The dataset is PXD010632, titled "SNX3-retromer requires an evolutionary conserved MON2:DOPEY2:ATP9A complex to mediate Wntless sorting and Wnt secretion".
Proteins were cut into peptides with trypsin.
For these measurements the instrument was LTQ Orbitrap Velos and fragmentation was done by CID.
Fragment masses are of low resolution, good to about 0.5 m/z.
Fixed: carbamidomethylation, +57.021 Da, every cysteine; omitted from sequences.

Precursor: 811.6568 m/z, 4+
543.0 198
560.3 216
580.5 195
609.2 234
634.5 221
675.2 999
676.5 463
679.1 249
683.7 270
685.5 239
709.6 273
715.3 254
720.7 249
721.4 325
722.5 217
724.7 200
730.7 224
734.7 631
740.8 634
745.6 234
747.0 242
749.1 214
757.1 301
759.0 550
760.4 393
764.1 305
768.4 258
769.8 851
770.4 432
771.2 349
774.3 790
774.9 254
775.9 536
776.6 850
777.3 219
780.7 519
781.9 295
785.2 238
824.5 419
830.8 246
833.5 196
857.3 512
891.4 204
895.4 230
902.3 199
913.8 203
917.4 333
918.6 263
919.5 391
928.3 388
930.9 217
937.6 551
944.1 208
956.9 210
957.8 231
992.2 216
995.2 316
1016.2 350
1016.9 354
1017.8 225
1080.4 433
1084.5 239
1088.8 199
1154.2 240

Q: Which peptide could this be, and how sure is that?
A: GLHQM[Oxidation]GIKYDGNHIPGSPLQFYVDAINSR - 98%

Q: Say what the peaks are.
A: 560.3 = y5, 580.5 = b10++, 675.2 = y6, 769.8 = b21+++, 774.3 = y7, 857.3 = b23+++, 937.6 = y8, 957.8 = y17++, 1016.9 = b19++, 1080.4 = b20++, 1084.5 = y9, 1154.2 = b21++

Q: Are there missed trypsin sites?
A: 1 in total, after K8.